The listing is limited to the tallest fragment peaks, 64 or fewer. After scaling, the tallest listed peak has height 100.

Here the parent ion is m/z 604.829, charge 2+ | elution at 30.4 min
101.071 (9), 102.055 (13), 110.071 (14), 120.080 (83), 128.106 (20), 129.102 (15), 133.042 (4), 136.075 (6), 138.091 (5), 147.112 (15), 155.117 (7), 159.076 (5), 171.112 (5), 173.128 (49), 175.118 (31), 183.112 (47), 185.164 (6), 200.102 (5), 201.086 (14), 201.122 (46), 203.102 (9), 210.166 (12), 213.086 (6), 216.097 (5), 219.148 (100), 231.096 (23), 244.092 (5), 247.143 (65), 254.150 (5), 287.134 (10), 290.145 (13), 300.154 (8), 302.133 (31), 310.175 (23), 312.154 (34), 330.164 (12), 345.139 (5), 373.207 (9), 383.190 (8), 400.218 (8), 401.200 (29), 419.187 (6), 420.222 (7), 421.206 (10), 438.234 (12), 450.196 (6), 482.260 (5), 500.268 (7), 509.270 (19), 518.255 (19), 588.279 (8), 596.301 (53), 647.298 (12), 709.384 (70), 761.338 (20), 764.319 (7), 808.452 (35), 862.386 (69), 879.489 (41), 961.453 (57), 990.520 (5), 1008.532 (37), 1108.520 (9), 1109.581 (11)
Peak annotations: 101.071 immonium Q | 102.055 immonium E | 129.102 y1-H2O | 136.075 immonium Y | 147.112 y1 | 159.076 internal-SA | 171.112 internal-AV | 173.128 a2 | 183.112 b2-H2O | 200.102 internal-AQ | 201.086 internal-EA | 201.122 b2 | 203.102 internal-TE-CO | 213.086 internal-TE-H2O | 231.096 internal-TE | 287.134 internal-SAQ | 300.154 internal-EAV | 302.133 internal-TEA | 310.175 y2 | 312.154 b3-H2O | 330.164 b3 | 373.207 a4 | 383.190 b4-H2O | 400.218 internal-LSAQ | 401.200 b4 | 420.222 y3-H2O | 421.206 y3-NH3 | 438.234 y3 | 450.196 internal-SAQY | 482.260 b5-H2O | 500.268 b5 | 509.270 y4 | 596.301 y5 | 709.384 y6 | 808.452 y7 | 879.489 y8 | 990.520 y9-H2O | 1008.532 y9 | 1109.581 y10
Sequences that fit:
  VTEAVLSAQYK [very strong, 99%]
Chemical formula: C54H89N13O18; Monoisotopic mass: 1207.6449 Da; Matched intensity: 56%; Backbone bonds with an ion: 10 of 10; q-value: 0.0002; Measured neutral mass: 1207.643 Da

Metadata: Sample species: Actinia fragacea. Conditions of this sample: extract: SDT buffer protein extract, trypsin digest. Digestion was done with trypsin. What were the spectra measured on? Q Exactive HF.